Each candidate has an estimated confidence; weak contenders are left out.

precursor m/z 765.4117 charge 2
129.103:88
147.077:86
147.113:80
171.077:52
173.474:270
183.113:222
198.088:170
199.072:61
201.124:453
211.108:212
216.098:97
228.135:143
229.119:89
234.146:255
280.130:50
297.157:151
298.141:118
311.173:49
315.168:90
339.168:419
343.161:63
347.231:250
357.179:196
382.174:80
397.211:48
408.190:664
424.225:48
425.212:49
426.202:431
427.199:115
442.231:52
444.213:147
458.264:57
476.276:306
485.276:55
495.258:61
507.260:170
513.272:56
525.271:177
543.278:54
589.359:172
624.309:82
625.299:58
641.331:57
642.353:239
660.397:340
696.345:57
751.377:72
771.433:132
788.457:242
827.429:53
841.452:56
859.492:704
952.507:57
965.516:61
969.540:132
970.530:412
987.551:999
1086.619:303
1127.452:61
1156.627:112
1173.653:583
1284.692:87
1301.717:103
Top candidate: EVQSVQAQALELSK
Match confidence: 99%
Modified residues: none | Formula: C65H112N18O24 | Mass error: -0.5 ppm | Intensity explained: 75% | Cleavages seen: 12 of 13 | Neutral mass: 1528.809 Da | Order taken from the database: E1-V2
Peak assignments:
- y1 +K, 147.113
- y2 +S, 234.146
- y3 +L, 347.231
- y4 +E, 476.276
- y5 +L, 589.359
- y6 +A, 660.397
- y7 +Q, 788.457
- y8 +A, 859.492
- y9 +Q, 987.551
- y10 +V, 1086.619
- y11 +S, 1173.653
- y12 +Q, 1301.717
- b2 +EV, 229.119
- b3 +Q, 357.179
- b4 +S, 444.213
- b5 +V, 543.278
- y1-H2O, 129.103
- y4-H2O, 458.264
- y7-NH3, 771.433
- y9-H2O, 969.540
- y9-NH3, 970.530
- y9-H2O^2, 485.276
- y11-NH3, 1156.627
- y12-NH3, 1284.692
- y12-H2O^2, 642.353
- b2-H2O, 211.108
- b3-H2O, 339.168
- b4-H2O, 426.202
- b5-H2O, 525.271
- a2, 201.124
- int. QS-H2O, 198.088
- int. QS, 216.098
- int. VQ, 228.135
- int. VQS-H2O, 297.157
- int. VQS, 315.168
- int. QALE, 442.231

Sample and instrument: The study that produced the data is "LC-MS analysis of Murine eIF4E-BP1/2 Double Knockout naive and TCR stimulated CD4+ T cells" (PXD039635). Source species: Mus musculus. Sample details: material: CD4+ T cells. Digested with trypsin. Source instrument: Orbitrap Fusion.